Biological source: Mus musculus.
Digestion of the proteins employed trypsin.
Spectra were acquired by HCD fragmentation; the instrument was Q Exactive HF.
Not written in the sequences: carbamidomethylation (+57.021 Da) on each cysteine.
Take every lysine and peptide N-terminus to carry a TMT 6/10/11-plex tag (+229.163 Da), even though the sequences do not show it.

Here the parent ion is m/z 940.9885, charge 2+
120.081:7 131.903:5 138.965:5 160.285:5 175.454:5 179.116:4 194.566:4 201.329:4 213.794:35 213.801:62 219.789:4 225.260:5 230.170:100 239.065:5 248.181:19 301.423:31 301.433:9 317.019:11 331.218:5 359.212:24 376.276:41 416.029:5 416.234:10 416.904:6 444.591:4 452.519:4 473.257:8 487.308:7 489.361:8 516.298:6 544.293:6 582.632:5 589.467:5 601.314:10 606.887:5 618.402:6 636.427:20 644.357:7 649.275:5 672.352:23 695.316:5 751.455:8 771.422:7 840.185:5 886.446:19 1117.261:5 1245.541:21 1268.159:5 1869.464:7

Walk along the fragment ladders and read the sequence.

Precursor (2+) at m/z 940.9885: neutral mass 1879.962 Da.

Take water plus a proton (19.018) as the start and read the y series from the C-terminus:
y1 376.276: +357.258 = K(+229.16)
y2 489.361: +113.085 = L/I
y3 636.427: +147.066 = F
y4 751.455: +115.028 = D
MH+ exceeds the last y ion by 1129.51, corresponding to residues not identified by this step

b series | from N-terminus | start H+ (1.007):
b1 359.212: +358.205 = E with the terminal +229.16
b2 416.234: +57.022 = G
b3 473.257: +57.023 = G
b4 544.293: +71.036 = A
b5 601.314: +57.021 = G
b6 672.352: +71.038 = A
b7 771.422: +99.070 = V
b8 886.446: +115.024 = D
b(n) 1245.541: +359.095 = residues not identified by this step
Last b ion to whole peptide (MH+, less water): 617.42 = residues not identified by this step

The complement of y 751.455 lies 244.08 from b 886.446: a gap that could be D + E, or M(+15.99) + P

Reading, N- to C-terminus: EGGAGAVD<244.08>DFLK (unresolved stretches are given as masses). L stands for leucine or isoleucine, which have the same mass.

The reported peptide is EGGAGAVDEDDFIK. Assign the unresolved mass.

Gap 244.08 -> ED (244.070)
Peptide mass: 1879.957 Da (calculated).

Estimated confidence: confident
Explained peaks: 376.276 [y(1)] | 489.361 [y(2)] | 636.427 [y(3)] | 751.455 [y(4)] | 359.212 [b(1)] | 416.234 [b(2)] | 473.257 [b(3)] | 544.293 [b(4)] | 601.314 [b(5)] | 672.352 [b(6)] | 771.422 [b(7)] | 886.446 [b(8)] | 1245.541 [b(11)] | 331.218 [a(1)] | 516.298 [a(4)] | 644.357 [a(6)] | 120.081 [F immonium] | 230.170 [tag ion]